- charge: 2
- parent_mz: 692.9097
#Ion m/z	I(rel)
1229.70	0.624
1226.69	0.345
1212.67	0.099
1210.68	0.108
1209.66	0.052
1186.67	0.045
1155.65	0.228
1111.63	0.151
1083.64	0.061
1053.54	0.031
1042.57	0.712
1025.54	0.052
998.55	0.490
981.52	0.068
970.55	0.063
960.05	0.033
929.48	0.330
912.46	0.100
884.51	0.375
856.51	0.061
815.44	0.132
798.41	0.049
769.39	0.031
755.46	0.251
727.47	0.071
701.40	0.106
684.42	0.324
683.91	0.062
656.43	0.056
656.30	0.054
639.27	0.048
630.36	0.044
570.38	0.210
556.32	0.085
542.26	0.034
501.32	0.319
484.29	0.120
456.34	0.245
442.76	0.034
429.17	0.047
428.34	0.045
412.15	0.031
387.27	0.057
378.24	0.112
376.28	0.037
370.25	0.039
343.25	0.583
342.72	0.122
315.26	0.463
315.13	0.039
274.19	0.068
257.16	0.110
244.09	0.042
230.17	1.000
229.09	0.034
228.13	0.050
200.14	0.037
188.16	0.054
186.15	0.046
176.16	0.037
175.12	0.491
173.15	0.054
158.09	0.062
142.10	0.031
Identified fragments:
- 175.12: y1
- 274.19: y2
- 387.27: y3
- 501.32: y4
- 630.36: y5
- 701.40: y6
- 815.44: y7
- 929.48: y8
- 1042.57: y9
- 343.25: b1
- 456.34: b2
- 570.38: b3
- 684.42: b4
- 755.46: b5
- 884.51: b6
- 998.55: b7
- 1111.63: b8
- 158.09: y1-17
- 257.16: y2-17
- 370.25: y3-17
- 484.29: y4-17
- 798.41: y7-17
- 912.46: y8-17
- 1025.54: y9-17
- 981.52: b7-17
- 315.26: a1
- 428.34: a2
- 656.43: a4
- 727.47: a5
- 856.51: a6
- 970.55: a7
- 1083.64: a8
- 683.91: parent-18^2+
- 200.14: int. IN-28
- 228.13: int. IN
- 229.09: int. NN
- 244.09: int. EN
- 315.13: int. NAE
- 429.17: int. NNAE
- 230.17: intact tag
Match: (tmt)-IINNAENLVR
Confidence: 99%
Molecular formula: C57[13C]4H106N17[15N]O18; Calculated mass: 1383.8037 Da; Share of listed intensity explained: 76%; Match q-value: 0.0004; Order taken from the database: none

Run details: This sample is of Canis lupus familiaris origin. enzyme=trypsin. Spectra from Orbitrap Fusion Lumos.